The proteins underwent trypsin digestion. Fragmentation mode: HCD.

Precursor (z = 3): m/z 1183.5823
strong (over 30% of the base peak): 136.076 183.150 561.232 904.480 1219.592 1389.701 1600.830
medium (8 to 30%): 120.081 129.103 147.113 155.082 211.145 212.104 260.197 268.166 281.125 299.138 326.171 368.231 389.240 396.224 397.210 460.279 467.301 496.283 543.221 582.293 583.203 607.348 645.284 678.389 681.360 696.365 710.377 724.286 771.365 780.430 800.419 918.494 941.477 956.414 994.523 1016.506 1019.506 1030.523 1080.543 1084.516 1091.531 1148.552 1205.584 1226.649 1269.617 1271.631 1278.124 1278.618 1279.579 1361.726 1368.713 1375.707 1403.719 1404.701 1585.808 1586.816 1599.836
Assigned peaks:
* 147.113 = y1 +K
* 260.197 = y2 +L
* 389.240 = y3 +E
* 460.279 = y4 +A
* 607.348 = y5 +F
* 678.389 = y6 +A
* 904.480 = y8 +PE
* 1019.506 = y9 +D
* 1148.552 = y10 +E
* 1219.592 = y11 +A
* 1599.836 = y15
* 800.419 = y15^2+
* 1080.543 = y21^2+
* 681.360 = b8
* 780.430 = b9 +V
* 1016.506 = b11 +VD[Cation:Na]
* 1226.649 = b13 +PL
* 1389.701 = b14 +Y
* 129.103 = y1-H2O
* 155.082 = internal-GP
* 183.150 = internal-PL-CO
* 211.145 = internal-PL
* 212.104 = internal-GGP
* 268.166 = internal-GPL
* 299.138 = internal-PGGS
* 326.171 = internal-DPL
* 397.210 = internal-PLGE
* 561.232 = internal-PGGSFD
* 120.081 = Imm-F
* 136.076 = Imm-Y
* 1600.830 = y15 13C
Top candidate: VAGGPLGEVVDPLYPGGSFDPLGLAEDPEAFAELK with a sodium ion in place of a proton (+21.982 Da); the site is not settled
Posterior probability: 40%
Other possibilities: anything else (prob. 60%)
Precursor neutral mass: 3547.725 Da